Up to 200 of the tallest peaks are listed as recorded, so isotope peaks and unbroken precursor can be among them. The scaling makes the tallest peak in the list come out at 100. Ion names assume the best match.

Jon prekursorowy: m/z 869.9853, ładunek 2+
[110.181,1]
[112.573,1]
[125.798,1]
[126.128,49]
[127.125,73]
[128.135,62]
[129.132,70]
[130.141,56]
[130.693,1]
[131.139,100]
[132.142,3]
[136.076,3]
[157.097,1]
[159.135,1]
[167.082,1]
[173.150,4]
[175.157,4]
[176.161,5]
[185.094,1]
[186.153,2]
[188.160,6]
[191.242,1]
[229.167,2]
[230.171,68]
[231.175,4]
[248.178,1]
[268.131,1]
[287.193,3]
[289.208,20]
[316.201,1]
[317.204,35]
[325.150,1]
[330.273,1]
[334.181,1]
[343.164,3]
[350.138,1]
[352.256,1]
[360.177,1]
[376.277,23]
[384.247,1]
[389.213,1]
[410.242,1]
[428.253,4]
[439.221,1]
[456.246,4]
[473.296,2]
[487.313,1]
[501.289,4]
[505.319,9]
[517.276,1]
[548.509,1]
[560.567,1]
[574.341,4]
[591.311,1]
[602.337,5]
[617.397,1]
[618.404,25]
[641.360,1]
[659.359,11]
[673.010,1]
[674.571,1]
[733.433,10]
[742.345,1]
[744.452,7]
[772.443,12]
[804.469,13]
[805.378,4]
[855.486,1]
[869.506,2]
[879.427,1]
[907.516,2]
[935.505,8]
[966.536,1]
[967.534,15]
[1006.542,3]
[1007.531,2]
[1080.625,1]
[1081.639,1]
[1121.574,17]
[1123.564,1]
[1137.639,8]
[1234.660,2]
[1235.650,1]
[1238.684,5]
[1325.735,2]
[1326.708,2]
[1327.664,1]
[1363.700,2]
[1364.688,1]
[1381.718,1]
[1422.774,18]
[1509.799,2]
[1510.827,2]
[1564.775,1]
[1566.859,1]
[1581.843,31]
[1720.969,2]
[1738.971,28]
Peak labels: y_1 376.277, y_2 505.319, y_3 618.404, y_4 733.433, y_5 804.469, y_6 967.534, y_7 1080.625, y_8 1137.639, y_9 1238.684, y_11 1422.774, b_1 317.204, b_3 501.289, b_4 602.337, b_5 659.359, b_6 772.443, b_7 935.505, b_8 1006.542, b_9 1121.574, b_10 1234.660, b_11 1363.700, y_2-H2O 487.313, a_1 289.208, a_3 473.296, a_4 574.341, a_6 744.452, a_7 907.516, precursor 1738.971, PS-CO internal 157.097, PS-H2O internal 167.082, PS internal 185.094, PSTG internal 343.164, YAN(deam) internal 350.138, PSTGL internal 456.246, Imm-Y 136.076, tag ion 230.171, reporter 126.128, reporter 127.125, reporter 128.135, reporter 129.132, reporter 130.141, reporter 131.139, reporter iso1 132.142, tag ion iso1 231.175
Assignment: (tmt)-SPSTGLYAN(deam)LEK(tmt)
Estimated probability: 0.99
Modified residues: a TMT 6/10/11-plex tag on the N-terminus, deamidation on N9 and a TMT 6/10/11-plex tag on K12
Calculated monoisotopic mass: 1737.9555 Da
Precursor error: +0.3 ppm
Explained intensity: 87%
Backbone bonds with an ion: 10 of 11
Precursor neutral mass: 1737.956 Da
Stretches of unproven order: P2-S3

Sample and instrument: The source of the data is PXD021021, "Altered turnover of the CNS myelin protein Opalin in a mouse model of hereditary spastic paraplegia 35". Sample organism: Mus musculus. Sample conditions: material: brain myelin; mixed conditions: wild type and FA2H knockout at 6, 13 and 17 months. Cleavage enzyme: trypsin. Spectra were acquired on LTQ Orbitrap Velos. These are deconvoluted peaks, so an ion of higher charge, the precursor included, can appear at its 1+ m/z.